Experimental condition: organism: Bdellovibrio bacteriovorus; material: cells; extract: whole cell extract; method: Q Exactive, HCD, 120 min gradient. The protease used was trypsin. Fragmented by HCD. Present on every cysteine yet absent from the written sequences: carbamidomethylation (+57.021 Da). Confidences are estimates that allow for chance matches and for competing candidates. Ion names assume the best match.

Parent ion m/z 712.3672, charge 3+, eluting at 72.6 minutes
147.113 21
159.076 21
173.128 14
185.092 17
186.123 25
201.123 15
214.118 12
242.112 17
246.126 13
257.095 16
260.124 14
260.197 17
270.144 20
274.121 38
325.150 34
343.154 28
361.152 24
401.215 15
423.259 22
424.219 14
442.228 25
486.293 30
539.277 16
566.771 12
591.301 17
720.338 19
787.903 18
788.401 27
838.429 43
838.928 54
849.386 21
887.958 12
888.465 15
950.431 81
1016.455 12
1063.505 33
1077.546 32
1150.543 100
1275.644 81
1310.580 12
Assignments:
147.113,y1 +K
260.197,y2 +I
423.259,y3 +Y
1077.546,y9
539.277,y9^2
1275.644,y11 +PT
787.903,y15^2
838.429,y16^2 +T
887.958,y17^2 +V
159.076,b2 +TG
260.124,b3 +T
242.112,b3-H2O
442.228,b5-H2O
788.401,y15^2+i
838.928,y16^2+i
888.465,y17^2+i
Best match: TGTTVTGGGKPTPEDEAIYIK
Assignment confidence: confident, 99%
Modified residues: none
Elemental formula: C93H151N23O34
Share of listed intensity explained: 41%
Cleavages seen: 10 of 20
Measured neutral mass: 2134.080 Da
Residues the ladder does not order: T1-G2, G7-K10, P11-T12, P13-I18
Apparently also in the isolation window: ICSITEESDLEK, 2+, precursor 712.33. Ions: b2 274.121, b3 361.152, y5 591.301, y6 720.338, y7 849.386, y8 950.431, y10 1150.543, y11 1310.580